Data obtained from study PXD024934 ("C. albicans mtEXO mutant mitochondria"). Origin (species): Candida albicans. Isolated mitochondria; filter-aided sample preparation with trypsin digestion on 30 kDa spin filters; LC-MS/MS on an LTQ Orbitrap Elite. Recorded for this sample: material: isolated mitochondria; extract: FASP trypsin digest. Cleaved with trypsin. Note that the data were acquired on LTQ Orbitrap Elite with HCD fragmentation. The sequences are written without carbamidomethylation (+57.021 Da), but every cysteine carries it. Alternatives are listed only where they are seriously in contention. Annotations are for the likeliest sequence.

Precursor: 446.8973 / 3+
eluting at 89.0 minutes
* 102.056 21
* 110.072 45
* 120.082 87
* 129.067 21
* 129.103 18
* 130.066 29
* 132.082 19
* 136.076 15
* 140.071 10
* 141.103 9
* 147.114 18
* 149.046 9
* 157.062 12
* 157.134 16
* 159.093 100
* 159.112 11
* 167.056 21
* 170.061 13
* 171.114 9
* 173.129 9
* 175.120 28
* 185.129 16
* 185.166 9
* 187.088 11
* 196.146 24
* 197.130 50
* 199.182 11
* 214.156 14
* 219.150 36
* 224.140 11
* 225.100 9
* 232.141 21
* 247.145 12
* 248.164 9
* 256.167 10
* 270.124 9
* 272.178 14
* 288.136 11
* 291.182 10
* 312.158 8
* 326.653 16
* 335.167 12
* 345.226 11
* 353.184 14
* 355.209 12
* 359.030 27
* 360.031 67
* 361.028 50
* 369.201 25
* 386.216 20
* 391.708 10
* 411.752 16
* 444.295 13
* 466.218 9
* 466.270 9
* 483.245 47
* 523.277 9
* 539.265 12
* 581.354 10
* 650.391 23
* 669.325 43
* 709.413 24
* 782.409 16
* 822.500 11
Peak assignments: 159.09 = imm. W, 483.25 = y(4), 110.07 = imm. H, 669.33 = y(5), 175.12 = y(1), 369.20 = y(3), 102.06 = imm. E, 232.14 = y(2), 782.41 = y(6), 326.65 = y(5)-NH3^2+, 214.16 = a(2), 353.18 = b(3)-H2O, 539.27 = b(4)-H2O, 335.17 = y(5)^2+, 224.14 = b(2)-H2O, 391.71 = y(6)^2+, 466.22 = y(4)-NH3
Proposed peptide: QIEWLWNHGR
Assignment confidence: firm, 99%
Formula: C62H87N19O15; Precursor mass error: +5.3 ppm; Matched intensity: 34%; Protein: Cullin (CDC53, Q5AJB7); Precursor neutral mass: 1337.670 Da